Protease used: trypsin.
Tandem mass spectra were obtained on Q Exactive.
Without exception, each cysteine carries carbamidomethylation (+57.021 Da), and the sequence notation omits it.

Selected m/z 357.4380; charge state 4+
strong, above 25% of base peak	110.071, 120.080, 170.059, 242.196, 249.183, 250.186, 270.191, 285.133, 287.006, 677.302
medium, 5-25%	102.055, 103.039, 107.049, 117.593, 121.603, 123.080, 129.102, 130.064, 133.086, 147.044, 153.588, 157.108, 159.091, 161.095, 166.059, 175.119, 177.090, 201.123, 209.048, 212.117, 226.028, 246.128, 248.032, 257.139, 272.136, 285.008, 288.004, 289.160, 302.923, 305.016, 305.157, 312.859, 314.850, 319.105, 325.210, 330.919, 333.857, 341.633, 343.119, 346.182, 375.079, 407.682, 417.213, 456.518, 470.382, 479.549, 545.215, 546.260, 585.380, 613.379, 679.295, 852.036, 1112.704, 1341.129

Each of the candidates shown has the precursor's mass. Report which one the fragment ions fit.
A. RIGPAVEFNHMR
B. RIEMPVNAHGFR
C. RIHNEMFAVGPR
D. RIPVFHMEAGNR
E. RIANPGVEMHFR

Option D, RIPVFHMEAGNR. Count the b and y ions that match: 2 for A, 2 for B, 2 for C, 9 for D and 2 for E.

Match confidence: 0.99
Ion assignments: 102.055 imm E; 110.071 imm H; 120.080 imm F; 157.108 y1-H2O; 175.119 y1; 242.196 a2; 270.191 b2; 272.136 y2-NH3; 289.160 y2; 346.182 y3; 407.682 y7++; 417.213 y4; 545.215 FHME internal; 546.260 y5; 585.380 a5; 613.379 b5; 677.302 y6